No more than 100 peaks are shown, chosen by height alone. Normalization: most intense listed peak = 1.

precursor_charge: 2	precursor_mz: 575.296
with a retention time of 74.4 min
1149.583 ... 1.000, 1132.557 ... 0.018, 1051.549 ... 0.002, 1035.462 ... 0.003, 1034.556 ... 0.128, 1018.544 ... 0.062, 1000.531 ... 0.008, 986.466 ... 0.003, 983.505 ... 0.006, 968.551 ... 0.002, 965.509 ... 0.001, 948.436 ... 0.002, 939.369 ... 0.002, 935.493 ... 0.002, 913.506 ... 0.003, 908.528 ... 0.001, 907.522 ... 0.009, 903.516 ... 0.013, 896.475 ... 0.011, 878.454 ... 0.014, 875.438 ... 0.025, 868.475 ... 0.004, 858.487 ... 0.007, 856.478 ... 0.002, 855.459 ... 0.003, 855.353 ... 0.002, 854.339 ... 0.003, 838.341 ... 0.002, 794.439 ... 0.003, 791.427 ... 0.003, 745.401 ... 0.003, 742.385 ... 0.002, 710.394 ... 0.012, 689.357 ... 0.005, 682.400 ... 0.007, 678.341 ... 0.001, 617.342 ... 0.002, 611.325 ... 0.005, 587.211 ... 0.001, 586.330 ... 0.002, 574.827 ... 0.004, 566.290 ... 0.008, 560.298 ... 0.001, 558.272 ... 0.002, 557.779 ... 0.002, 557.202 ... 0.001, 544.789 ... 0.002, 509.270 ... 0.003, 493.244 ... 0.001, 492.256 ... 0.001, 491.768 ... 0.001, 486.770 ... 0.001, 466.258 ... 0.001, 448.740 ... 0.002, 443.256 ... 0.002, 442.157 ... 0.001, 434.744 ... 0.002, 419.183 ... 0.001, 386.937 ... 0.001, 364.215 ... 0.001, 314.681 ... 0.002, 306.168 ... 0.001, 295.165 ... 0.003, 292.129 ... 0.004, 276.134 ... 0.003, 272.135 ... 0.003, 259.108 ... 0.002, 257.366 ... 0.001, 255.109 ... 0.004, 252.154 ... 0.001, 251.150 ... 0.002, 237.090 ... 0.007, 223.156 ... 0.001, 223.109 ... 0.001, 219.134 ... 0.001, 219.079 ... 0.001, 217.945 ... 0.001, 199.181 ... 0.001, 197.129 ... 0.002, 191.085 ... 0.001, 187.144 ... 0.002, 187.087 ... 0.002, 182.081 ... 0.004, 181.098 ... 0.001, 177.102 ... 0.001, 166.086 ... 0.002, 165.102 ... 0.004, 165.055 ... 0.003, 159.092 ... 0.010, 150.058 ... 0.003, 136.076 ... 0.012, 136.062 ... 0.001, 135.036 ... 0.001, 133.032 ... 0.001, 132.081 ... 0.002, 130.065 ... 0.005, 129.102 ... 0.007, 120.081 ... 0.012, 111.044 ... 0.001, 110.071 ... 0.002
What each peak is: 150.058: y1; 237.090: y2; 678.341: y5; 791.427: y6; 878.454: y7; 1034.556: y8; 272.135: b2; 314.681: b5 2+; 364.215: b6 2+; 913.506: b7; 1000.531: b8; 219.079: y2-H2O; 509.270: y8-NH3 2+; 255.109: b2-NH3; 611.325: b5-NH3; 306.168: b5-NH3 2+; 710.394: b6-NH3; 896.475: b7-NH3; 448.740: b7-NH3 2+; 983.505: b8-NH3; 491.768: b8-H2O 2+; 492.256: b8-NH3 2+; 566.290: precursor-H2O 2+; 1149.583: precursor; 159.092: imm(W)
What it could be:
1. DRSLRVWSM: 0.90
Modifications: none
Chemical formula: C49H80N16O14S
Calculated monoisotopic mass: 1148.5761 Da
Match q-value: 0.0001
Protein: E3 ubiquitin-protein ligase TRAF7 (TRAF7, Q6Q0C0)
Species: Homo sapiens

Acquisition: Material from Homo sapiens was analysed. Experimental condition: material: primary tumor tissue (colon); clinical group: colorectal adenocarcinoma; extract: HLA class I peptides (W6/32 immunoprecipitation). Prep note: protease digestion skipped. The experiment used Orbitrap Ascend as its mass spectrometer.